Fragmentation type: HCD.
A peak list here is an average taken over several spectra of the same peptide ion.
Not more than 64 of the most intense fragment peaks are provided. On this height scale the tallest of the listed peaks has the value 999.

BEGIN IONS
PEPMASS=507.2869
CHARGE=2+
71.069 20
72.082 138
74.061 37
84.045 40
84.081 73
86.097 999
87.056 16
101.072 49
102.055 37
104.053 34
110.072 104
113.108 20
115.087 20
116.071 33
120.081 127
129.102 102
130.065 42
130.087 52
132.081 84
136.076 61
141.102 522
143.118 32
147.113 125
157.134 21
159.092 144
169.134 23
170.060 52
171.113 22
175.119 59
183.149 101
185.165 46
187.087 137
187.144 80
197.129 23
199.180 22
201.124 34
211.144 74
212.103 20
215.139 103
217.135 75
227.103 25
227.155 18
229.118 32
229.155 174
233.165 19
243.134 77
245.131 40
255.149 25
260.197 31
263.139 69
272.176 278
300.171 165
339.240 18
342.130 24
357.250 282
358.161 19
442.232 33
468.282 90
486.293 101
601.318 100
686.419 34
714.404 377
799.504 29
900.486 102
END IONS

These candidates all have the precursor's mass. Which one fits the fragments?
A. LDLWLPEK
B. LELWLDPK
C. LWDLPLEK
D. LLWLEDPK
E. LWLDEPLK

Answer: E (LWLDEPLK). Compare the matched b and y ions: 4 for A, 3 for B, 5 for C, 3 for D and 8 for E.

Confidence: very high, 99%
Peaks accounted for: E-H2O immonium at 84.045; K-NH3 immonium at 84.081; L/I immonium at 86.097; E immonium at 102.055; y1-H2O at 129.102; y1-NH3 at 130.087; y1 at 147.113; W immonium at 159.092; int PL-CO at 183.149; int LD-CO at 201.124; int PL at 211.144; int EP at 227.103; int LD at 229.118; y2 at 260.197; a2 at 272.176; b2 at 300.171; y3-H2O at 339.240; int DEP at 342.130; y3 at 357.250; int LDE at 358.161; y7-NH3^2 at 442.232; y4-H2O at 468.282; y4 at 486.293; y5 at 601.318; y6 at 714.404; y7 at 900.486